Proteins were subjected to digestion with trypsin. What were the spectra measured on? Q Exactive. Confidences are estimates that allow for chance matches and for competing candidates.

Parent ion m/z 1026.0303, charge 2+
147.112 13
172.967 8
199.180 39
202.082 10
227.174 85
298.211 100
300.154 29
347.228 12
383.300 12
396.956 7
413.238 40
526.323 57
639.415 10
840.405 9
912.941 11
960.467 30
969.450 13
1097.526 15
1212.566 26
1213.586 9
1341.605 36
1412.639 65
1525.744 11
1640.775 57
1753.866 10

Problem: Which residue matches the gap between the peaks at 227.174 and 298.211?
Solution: Spacing 71.037 -> alanine (A), residue mass 71.037.

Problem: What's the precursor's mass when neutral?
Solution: It comes to 2050.046 Da, via (m/z − 1.00728) × 2.

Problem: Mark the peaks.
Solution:
y_1 +K	147.11
y_3 +SI	347.23
y_7	840.41
y_8 +E	969.45
y_9 +K	1097.53
y_10 +D	1212.57
y_11 +E	1341.61
y_12 +A	1412.64
y_13 +I	1525.74
y_14 +D	1640.78
y_15 +I	1753.87
y_16(2+) +A	912.94
b_2 +IL	227.17
b_3 +A	298.21
b_5 +ID	526.32
b_6 +I	639.42
y_17-H2O(2+)	960.47
a_2	199.18
int(SN)	202.08
int(AID)	300.15
int(LAID)	413.24

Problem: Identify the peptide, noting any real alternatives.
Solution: ILAIDIAEDKESNYESIK
Certainty: very high

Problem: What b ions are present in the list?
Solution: b2, b3, b5 and b6.

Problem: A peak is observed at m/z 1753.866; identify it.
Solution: m/z 1753.866 is due to y_15, that is, the last 15 residues (IDIAEDKESNYESIK), charge 1+.

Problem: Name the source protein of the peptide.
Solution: Very-long-chain 3-oxoacyl-CoA reductase (IFA38, P38286), residues 116 to 133.